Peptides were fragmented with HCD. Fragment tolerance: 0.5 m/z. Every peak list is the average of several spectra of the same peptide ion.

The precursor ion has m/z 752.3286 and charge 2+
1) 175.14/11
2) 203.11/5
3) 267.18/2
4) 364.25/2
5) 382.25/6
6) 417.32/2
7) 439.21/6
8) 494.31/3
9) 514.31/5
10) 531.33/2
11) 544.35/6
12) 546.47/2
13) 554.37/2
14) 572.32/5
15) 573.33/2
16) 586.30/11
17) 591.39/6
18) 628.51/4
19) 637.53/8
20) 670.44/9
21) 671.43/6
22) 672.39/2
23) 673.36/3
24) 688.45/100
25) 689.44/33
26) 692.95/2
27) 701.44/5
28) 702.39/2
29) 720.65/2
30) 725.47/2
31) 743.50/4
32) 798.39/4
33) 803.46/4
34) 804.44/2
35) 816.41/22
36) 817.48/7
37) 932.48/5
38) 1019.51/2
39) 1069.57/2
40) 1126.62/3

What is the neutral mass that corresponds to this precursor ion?
1502.643 Da. Working: subtract the proton mass 1.00728 from the m/z, then multiply by 2.

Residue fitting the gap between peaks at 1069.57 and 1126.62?
The difference is 57.05, which corresponds to glycine (G), residue mass 57.02.

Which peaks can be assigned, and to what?
- 175.14: y1 +R
- 494.31: y4 +GFD
- 591.39: y5 +P
- 688.45: y6 +P
- 803.46: y7 +D
- 932.48: y8 +E
- 1069.57: y9 +H
- 1126.62: y10 +G
- 637.53: y11^2+ +F
- 572.32: b5
- 701.44: b6 +E
- 816.41: b7 +D
- 670.44: y6-18
- 628.51: y11-18^2+
- 417.32: b4-18
- 554.37: b5-18
- 798.39: b7-18
- 203.11: a2
- 544.35: a5
- 673.36: a6
- 743.50: parent-18^2+
- 689.44: y6 isotope
- 702.39: b6 isotope
- 804.44: y7 isotope
- 817.48: b7 isotope

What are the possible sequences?
TEFGHEDPPGFDR
How sure: near certain, 99%
Also possible: none in contention

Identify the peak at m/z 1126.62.
m/z 1126.62 = y10; the last 10 residues (GHEDPPGFDR), charge 1+.

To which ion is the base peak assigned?
The peak at m/z 688.45 is y6: the last 6 residues (PPGFDR), charge 1+.

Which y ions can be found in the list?
y1, y4, y5, y6, y7, y8, y9, y10 and y11.